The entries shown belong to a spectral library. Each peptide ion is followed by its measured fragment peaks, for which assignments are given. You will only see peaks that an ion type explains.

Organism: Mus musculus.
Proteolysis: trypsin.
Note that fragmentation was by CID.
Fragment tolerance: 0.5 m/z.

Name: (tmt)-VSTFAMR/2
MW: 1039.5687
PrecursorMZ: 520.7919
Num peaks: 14
175.05 26 y1
329.13 19 b1
416.08 6 b2
507.01 11 y4-NH3
511.67 47 prec-H2O^2
636.23 7 a4
664.16 34 b4
665.15 3 b4 iso1
712.05 48 y6
712.95 7 y6 iso1
735.28 100 b5
838.28 6 a6
866.16 47 b6
867.11 6 b6 iso1
ID confidence: probable, 90%

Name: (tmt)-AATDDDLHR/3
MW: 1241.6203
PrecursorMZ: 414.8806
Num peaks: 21
175.11 39 y1
213.20 26 y3^2 or y5-H2O^3
270.67 23 y4^2
312.17 36 y2
328.25 47 y5^2
372.15 11 b2
385.93 13 y6^2
408.96 100 prec-H2O^3
425.23 13 y3
473.17 12 b3
534.77 21 b8^2
540.21 12 y4
588.16 36 b4
589.10 5 b4 iso1
655.21 6 y5
656.15 2 y5 iso1
703.19 12 b5
704.20 3 b5 iso1
818.14 16 b6
819.12 7 b6 iso1
931.44 4 b7
ID confidence: secure, 99%

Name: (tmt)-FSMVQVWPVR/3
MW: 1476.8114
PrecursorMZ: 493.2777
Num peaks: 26
159.00 3 imm(W)
279.11 9 y4^2
328.75 14 y5^2
347.66 28 b4^2
371.13 35 y3
372.14 4 y3 iso1
377.18 2 b1
392.76 22 y6^2
411.71 40 b5^2
442.41 3 y7^2
461.23 100 b6^2
540.17 3 y4-NH3
554.21 34 b7^2
557.17 60 y4
558.19 10 y4 iso1
595.14 18 b3
596.27 2 b3 iso1
652.29 2 b9^2
656.36 37 y5
694.14 14 b4
695.11 3 b4 iso1
784.23 8 y6
822.11 19 b5
823.15 6 b5 iso1
921.21 10 b6
922.19 3 b6 iso1
ID confidence: secure, 99%